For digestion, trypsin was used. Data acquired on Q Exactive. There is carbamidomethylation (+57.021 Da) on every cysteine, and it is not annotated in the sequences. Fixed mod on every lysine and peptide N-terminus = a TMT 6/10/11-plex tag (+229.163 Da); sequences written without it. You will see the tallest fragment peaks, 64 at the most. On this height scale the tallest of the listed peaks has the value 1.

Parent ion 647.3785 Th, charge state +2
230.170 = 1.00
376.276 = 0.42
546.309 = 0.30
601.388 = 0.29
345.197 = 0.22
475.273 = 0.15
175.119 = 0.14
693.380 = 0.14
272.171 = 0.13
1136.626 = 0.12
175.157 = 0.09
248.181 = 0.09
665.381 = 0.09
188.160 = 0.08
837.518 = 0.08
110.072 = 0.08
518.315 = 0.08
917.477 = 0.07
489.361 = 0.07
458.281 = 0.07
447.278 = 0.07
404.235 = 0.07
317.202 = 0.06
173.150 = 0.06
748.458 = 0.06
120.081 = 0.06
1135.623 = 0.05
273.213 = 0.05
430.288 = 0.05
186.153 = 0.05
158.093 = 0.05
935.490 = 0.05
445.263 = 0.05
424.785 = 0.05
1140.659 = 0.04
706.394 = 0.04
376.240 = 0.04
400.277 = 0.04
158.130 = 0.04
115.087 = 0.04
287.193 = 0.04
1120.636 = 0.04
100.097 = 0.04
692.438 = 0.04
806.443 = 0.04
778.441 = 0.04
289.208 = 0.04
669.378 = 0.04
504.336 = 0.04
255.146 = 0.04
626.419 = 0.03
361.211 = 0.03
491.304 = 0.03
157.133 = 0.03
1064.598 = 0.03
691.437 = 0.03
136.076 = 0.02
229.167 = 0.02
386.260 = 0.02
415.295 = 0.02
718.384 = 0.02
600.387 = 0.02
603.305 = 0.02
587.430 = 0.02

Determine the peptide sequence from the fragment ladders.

Precursor m/z 647.3785 at 2+ works out to 1292.742 Da neutral mass.

We read the y series from the C-terminus, starting from water plus a proton (19.018):
y1 376.276: +357.258 = K(+229.16)
y2 504.336: +128.060 = Q
y3 601.388: +97.052 = P
y4 748.458: +147.070 = F
The whole peptide (MH+) lies 545.29 above the last y ion, matching a gap that could be C(+57.02) + R, after taking off the terminal +229.16

b series (read from the N-terminus; start 1.007, a proton):
b1 317.202: +316.195 = S with the terminal +229.16
b2 404.235: +87.033 = S
b3 475.273: +71.038 = A
b4 546.309: +71.036 = A
b5 693.380: +147.071 = F
Final b -> MH+ less water: 582.36 = an unresolved gap

Answer: the peptide is SSAAFPQK, with calculated mass 1292.749 Da.

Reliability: secure
Explained peaks:
120.081,immonium F
230.170,intact tag
289.208,a1
317.202,b1
376.240,a2
376.276,y1
404.235,b2
447.278,a3
475.273,b3
504.336,y2
518.315,a4
546.309,b4
601.388,y3
665.381,a5
693.380,b5
748.458,y4